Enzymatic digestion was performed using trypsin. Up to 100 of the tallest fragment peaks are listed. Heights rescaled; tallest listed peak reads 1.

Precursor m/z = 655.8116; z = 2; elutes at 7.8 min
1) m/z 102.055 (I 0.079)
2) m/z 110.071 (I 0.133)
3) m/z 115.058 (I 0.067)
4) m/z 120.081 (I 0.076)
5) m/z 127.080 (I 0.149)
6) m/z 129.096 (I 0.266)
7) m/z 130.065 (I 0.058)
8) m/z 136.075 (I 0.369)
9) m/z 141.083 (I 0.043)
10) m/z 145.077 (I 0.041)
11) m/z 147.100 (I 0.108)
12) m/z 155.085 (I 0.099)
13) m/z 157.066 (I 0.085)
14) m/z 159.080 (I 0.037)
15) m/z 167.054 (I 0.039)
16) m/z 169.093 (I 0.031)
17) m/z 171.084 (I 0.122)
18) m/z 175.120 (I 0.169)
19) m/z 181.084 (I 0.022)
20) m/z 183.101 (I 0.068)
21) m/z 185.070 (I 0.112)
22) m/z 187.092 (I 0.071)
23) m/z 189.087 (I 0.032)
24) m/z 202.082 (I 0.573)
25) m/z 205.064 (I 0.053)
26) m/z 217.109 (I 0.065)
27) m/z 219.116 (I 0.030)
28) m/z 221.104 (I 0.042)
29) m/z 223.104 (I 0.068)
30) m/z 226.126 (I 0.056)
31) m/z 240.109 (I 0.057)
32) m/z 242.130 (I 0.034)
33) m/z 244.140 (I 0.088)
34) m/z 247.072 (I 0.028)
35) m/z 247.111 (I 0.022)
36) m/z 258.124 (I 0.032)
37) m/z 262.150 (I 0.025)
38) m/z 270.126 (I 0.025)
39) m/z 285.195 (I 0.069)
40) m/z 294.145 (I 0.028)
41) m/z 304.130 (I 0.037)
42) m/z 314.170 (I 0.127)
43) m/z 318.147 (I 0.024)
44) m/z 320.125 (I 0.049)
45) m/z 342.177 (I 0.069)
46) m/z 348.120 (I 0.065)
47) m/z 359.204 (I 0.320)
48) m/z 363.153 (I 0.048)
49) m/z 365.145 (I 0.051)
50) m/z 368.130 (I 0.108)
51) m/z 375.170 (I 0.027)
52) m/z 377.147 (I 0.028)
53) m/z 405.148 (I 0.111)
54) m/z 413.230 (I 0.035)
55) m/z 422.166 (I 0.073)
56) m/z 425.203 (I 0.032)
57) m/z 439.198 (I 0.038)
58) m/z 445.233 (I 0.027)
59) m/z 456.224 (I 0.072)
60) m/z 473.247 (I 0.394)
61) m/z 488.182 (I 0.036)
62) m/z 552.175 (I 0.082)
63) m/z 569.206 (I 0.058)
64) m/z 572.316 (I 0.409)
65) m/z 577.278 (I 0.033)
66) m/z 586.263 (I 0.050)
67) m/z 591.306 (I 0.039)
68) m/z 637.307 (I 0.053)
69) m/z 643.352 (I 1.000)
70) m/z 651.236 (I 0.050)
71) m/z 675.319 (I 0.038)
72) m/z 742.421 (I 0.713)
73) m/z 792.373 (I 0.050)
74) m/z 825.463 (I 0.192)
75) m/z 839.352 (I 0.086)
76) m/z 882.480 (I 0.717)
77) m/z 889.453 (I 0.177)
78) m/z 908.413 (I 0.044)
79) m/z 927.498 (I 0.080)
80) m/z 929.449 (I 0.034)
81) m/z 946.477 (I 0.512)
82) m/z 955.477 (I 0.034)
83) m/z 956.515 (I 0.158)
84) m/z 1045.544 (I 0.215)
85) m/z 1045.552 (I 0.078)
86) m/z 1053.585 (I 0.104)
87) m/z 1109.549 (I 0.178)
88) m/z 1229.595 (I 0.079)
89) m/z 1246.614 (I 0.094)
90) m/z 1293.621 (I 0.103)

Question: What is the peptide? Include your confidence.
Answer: SNYGM[+15.9949]VAVNPSR
Confidence in the match: confident, 99%

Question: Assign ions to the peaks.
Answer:
| m/z | ion |
|---|---|
| 136.075 | immonium Y |
| 175.120 | y1 |
| 202.082 | b2 |
| 205.064 | internal-GM[+15.9949] |
| 219.116 | internal-M[+15.9949]V-CO |
| 244.140 | y2-H2O |
| 247.111 | internal-M[+15.9949]V |
| 262.150 | y2 |
| 304.130 | internal-GM[+15.9949]V |
| 318.147 | internal-M[+15.9949]VA |
| 342.177 | y3-NH3 |
| 348.120 | b3-NH3 |
| 359.204 | y3 |
| 365.145 | b3 |
| 368.130 | internal-YGM[+15.9949] |
| 375.170 | internal-GM[+15.9949]VA |
| 413.230 | y8-CH4SO++ |
| 422.166 | b4 |
| 445.233 | y8++ |
| 456.224 | y4-NH3 |
| 473.247 | y4 |
| 552.175 | b5-NH3 |
| 569.206 | b5 |
| 572.316 | y5 |
| 643.352 | y6 |
| 651.236 | b6-NH3 |
| 742.421 | y7 |
| 825.463 | y8-CH4SO |
| 882.480 | y9-CH4SO |
| 889.453 | y8 |
| 929.449 | y9-NH3 |
| 946.477 | y9 |
| 1045.544 | y10-CH4SO |
| 1109.549 | y10 |

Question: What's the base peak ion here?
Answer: The peak at m/z 643.352 is the ion y6, which here means the last 6 residues (AVNPSR), charge 1+.

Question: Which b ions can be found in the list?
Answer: b2, b3, b4 and b5.